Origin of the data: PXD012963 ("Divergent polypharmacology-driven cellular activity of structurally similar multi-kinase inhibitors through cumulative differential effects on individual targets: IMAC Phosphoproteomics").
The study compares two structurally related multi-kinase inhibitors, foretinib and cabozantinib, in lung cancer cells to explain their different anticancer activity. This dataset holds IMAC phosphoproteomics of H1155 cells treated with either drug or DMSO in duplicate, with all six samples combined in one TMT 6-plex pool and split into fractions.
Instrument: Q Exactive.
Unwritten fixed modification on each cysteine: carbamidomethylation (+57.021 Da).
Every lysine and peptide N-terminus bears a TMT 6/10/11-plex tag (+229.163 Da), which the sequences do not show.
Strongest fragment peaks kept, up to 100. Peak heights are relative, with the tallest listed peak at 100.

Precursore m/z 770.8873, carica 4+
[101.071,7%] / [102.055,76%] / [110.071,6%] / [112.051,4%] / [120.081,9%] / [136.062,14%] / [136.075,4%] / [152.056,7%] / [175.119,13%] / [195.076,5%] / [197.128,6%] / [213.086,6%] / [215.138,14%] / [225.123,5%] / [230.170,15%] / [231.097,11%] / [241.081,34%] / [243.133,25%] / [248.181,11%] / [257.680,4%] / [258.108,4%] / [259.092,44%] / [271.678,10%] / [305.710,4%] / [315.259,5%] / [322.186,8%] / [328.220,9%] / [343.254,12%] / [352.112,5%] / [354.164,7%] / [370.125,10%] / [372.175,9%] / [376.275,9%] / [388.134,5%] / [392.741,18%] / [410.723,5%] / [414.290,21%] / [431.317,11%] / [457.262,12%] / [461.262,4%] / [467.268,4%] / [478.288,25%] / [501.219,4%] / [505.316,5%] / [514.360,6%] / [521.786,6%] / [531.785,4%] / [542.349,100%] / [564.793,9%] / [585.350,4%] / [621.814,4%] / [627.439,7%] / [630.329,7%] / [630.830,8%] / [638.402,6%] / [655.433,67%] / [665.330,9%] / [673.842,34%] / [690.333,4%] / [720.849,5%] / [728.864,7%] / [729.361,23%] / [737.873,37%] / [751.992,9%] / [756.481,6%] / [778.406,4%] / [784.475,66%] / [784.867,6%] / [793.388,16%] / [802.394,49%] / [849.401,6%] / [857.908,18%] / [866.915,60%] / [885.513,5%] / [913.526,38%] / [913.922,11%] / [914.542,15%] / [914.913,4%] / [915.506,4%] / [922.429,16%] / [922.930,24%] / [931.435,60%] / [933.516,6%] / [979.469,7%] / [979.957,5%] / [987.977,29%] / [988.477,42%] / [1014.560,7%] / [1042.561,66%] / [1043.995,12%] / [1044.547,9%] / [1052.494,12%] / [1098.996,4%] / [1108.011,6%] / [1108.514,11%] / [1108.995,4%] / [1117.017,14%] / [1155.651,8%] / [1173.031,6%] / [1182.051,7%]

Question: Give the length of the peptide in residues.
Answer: 23 residues.

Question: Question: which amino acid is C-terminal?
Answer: That is arginine (R).

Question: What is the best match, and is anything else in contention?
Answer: IAQLEEELEEEQSNM[+15.9949]ELLNDRFR
Probability correct: 99%
Alternatives: n/a

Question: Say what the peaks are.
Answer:
101.071	Q immonium
102.055	E immonium
120.081	F immonium
175.119	y1
230.170	cleaved tag
315.259	a1
322.186	y2
343.254	b1
354.164	int LEE-18
370.125	int EEE-18
372.175	int LEE
388.134	int EEE
410.723	y6^2+
414.290	b2
461.262	y3-17
467.268	y7^2+
478.288	y3
501.219	int LEEE
514.360	a3
531.785	y8^2+
542.349	b3
627.439	a4
638.402	b4-17
655.433	b4
690.333	y5-17
756.481	a5
784.475	b5
885.513	a6
913.526	b6
914.542	b6 13C
915.506	y7-18
933.516	y7
1014.560	a7
1042.561	b7
1044.547	y8-18
1155.651	b8

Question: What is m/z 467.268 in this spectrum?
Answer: m/z: 467.268 | Ion: y7^2+ | Description: the last 7 residues (LLNDRFR), charge 2+

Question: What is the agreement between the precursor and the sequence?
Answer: Theoretical m/z = 770.8816, thus error = +7.5 ppm.

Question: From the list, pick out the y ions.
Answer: y1, y2, y3, y6, y7 and y8.

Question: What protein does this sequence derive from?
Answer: Myosin-10 (MYH10, P35580), residues 1738 to 1760.